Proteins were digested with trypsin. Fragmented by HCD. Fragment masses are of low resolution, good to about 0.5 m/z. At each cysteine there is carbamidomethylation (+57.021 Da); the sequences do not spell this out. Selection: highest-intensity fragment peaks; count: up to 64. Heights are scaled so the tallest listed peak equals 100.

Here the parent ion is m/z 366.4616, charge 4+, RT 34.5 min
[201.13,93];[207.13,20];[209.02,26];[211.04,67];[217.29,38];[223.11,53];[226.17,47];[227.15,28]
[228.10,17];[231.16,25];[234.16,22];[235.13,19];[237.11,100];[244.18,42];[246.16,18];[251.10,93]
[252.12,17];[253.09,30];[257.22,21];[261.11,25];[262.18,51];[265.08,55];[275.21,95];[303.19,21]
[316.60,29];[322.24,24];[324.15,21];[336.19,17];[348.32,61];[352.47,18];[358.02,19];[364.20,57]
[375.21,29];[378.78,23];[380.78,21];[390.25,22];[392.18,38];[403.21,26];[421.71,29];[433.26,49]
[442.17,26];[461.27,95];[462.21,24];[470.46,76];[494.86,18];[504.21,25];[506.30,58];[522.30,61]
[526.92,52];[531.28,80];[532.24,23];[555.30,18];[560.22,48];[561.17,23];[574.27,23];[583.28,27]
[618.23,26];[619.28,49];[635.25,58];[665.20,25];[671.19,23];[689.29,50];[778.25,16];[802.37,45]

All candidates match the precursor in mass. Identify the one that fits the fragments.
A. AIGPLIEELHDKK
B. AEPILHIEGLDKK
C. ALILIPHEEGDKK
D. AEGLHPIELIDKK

(B)

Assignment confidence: 0.99
Peak labels: 275.21 -> y2+; 201.13 -> b2+; 470.46 -> y8++; 526.92 -> y9++; 689.29 -> y6+; 560.22 -> y5+; 802.37 -> y7+; 583.28 -> y10++; 322.24 -> b6-H2O++; 561.17 -> y5+ M+1; 378.78 -> b7-H2O++; 390.25 -> y3+